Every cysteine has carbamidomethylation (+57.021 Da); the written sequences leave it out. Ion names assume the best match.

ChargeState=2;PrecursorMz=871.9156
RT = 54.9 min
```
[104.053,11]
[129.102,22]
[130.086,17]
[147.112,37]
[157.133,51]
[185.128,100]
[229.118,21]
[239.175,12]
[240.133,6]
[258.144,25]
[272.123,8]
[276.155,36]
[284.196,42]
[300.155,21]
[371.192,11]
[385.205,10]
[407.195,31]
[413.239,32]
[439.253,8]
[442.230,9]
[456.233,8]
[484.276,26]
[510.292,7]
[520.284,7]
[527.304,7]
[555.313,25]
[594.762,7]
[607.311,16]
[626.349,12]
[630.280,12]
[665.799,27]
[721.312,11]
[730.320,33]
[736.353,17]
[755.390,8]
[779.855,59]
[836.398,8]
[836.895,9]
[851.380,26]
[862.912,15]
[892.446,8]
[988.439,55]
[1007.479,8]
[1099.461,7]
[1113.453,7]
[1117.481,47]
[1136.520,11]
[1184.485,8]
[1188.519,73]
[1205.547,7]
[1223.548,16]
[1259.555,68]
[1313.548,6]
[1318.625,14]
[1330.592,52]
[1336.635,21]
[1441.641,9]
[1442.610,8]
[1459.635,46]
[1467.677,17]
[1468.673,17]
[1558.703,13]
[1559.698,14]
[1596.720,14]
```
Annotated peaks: y1 at 147.112, y2 at 276.155, y3 at 407.195, y4 at 520.284, y5 at 607.311, y6 at 736.353, y7 at 851.380, y8 at 988.439, y9 at 1117.481, y10 at 1188.519, y10++ at 594.762, y11 at 1259.555, y11++ at 630.280, y12 at 1330.592, y12++ at 665.799, y13 at 1459.635, y13++ at 730.320, y14 at 1558.703, y14++ at 779.855, y15++ at 836.398, b2 at 185.128, b3 at 284.196, b4 at 413.239, b5 at 484.276, b6 at 555.313, b7 at 626.349, b8 at 755.390, b9 at 892.446, b10 at 1007.479, b11 at 1136.520, b12 at 1223.548, b13 at 1336.635, b14 at 1467.677, b15 at 1596.720, y1-H2O at 129.102, y1-NH3 at 130.086, y2-H2O at 258.144, y9-H2O at 1099.461, y13-NH3 at 1442.610, y13-H2O++ at 721.312, b12-H2O at 1205.547, b13-H2O at 1318.625, a2 at 157.133, precursor-H2O++ at 862.912, VE internal at 229.118, EAA internal at 272.123, VEA internal at 300.155, VEAA internal at 371.192, M immonium at 104.053, y15++ iso1 at 836.895, b14 iso1 at 1468.673, y14 iso1 at 1559.698
Ranked matches: {"ALVEAAAEHDESLMEK": "very strong, 99%"}
PTMs: none | Molecular formula: C73H119N19O28S | Error: -1.5 ppm | Explained intensity: 93% | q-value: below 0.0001 | Observed mass: 1741.817 Da

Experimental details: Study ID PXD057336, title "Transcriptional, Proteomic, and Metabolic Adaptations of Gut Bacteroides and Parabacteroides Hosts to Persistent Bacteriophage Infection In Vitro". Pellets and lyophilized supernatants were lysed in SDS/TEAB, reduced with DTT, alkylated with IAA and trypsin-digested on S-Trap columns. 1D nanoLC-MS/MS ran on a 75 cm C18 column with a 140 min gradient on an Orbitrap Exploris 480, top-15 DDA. Digestion was done with trypsin. The mass spectrometer used was Orbitrap Exploris 480, with HCD as the fragmentation method.